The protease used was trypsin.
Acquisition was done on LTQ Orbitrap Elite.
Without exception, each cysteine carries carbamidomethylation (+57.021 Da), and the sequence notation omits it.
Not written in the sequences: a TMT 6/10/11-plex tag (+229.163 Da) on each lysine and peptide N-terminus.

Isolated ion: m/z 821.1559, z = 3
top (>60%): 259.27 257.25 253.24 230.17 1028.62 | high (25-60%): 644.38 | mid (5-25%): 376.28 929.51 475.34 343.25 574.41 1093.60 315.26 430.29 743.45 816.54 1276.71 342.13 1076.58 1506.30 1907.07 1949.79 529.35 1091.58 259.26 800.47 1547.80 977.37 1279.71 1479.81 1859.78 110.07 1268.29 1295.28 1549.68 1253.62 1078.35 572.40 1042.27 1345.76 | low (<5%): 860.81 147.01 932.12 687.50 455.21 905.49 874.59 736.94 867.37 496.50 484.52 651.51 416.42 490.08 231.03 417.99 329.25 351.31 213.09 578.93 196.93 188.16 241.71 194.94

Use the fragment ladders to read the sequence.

In neutral form, the 3+ precursor at m/z 821.1559 has a mass of 2460.446 Da.

The y ions, taken from the C-terminus, build up from water plus a proton (19.018):
y1 376.28: +357.26 = K(+229.16)
y2 475.34: +99.06 = V
y3 574.41: +99.07 = V
y4 687.50: +113.09 = L/I
y5 816.54: +129.04 = E
y7 1028.62: +212.08 = a gap, perhaps D + P
From the final y ion to the full peptide (MH+): 1432.83 = an unresolved gap

b ladder, read from the N-terminal end, beginning with a proton (1.007):
b1 343.25: +342.24 = L/I with the terminal +229.16
b2 430.29: +87.04 = S
b3 529.35: +99.06 = V
b4 644.38: +115.03 = D
b5 743.45: +99.07 = V
b6 800.47: +57.02 = G
b7 929.51: +129.04 = E
b8 1076.58: +147.07 = F

From b 1076.58, y 1028.62 and the neutral mass: 357.26 = K(+229.16)

That gives LSVDVGEFK[gap 212.08]ELVVK; these steps do not settle the rest. I and L are not distinguished.

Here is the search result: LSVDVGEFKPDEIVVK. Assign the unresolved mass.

PD accounts for the 212.08 gap (calc. 212.080).
Peptide mass: 2460.445 Da (calculated).

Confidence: 99%
Annotated peaks: 230.17: whole tag; 1028.62: y7; 644.38: b4; 376.28: y1; 929.51: b7; 475.34: y2; 343.25: b1; 574.41: y3; 315.26: a1; 430.29: b2; 743.45: b5; 816.54: y5; 342.13: internal PDE; 1076.58: b8; 529.35: b3; 800.47: b6; 687.50: y4; 455.21: internal PDEI